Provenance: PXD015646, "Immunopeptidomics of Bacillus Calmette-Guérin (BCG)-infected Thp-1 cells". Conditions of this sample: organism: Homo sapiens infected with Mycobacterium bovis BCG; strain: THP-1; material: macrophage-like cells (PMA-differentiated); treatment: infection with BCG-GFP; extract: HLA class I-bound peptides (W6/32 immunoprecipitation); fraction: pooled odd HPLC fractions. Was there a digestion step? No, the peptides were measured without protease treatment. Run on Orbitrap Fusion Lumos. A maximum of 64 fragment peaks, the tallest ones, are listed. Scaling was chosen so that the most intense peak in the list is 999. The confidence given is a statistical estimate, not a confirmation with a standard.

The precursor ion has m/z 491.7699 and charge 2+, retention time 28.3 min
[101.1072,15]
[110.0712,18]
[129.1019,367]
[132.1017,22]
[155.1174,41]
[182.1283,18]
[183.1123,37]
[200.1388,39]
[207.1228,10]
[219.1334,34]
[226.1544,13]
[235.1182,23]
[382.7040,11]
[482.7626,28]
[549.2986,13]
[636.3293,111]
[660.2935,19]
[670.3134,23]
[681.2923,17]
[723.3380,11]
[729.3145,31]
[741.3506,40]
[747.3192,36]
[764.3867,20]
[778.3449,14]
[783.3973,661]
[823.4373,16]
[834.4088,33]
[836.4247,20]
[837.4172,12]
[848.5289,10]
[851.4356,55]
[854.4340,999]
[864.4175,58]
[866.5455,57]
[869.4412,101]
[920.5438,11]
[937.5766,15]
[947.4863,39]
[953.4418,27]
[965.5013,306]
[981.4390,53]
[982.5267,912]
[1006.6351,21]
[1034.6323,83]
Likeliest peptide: KAFSRSSSL (99%)
PTMs: none
Elemental formula: C42H71N13O14
Theoretical neutral mass: 981.5243 Da
Precursor mass error: +0.9 ppm
Matched intensity: 67%
Backbone bonds with an ion: 6 of 8
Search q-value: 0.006
Precursor neutral mass: 981.525 Da
Peak labels: 101.11: a1, 132.10: y1, 182.13: b2-18, 183.11: b2-17, 200.14: b2, 219.13: y2, 382.70: b7^2, 482.76: precursor-18^2, 549.30: y5, 636.33: y6, 783.40: y7, 823.44: a8, 834.41: b8-17, 836.42: y8-18, 851.44: b8, 854.43: y8, 982.53: precursor